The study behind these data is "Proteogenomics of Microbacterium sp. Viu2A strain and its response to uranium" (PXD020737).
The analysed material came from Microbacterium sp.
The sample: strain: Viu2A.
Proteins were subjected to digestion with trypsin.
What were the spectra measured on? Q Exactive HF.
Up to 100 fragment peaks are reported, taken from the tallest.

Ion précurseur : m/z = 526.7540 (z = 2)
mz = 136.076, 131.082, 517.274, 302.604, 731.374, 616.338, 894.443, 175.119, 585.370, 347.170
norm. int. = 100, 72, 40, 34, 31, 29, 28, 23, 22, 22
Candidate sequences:
- SAYDVAVGDR	0.99
Modified residues: none | Molecular formula: C44H69N13O17 | Monoisotopic mass: 1051.4934 Da | Backbone bonds with an ion: 6 of 9 | Order not fixed by the main ion series: S1-A2, A6-V7, G8-D9
Interpreted peaks:
ion	m/z
a2	131.082
immonium Y	136.076
y1	175.119
y3	347.170
y5	517.274
y6	616.338
y7	731.374
y8	894.443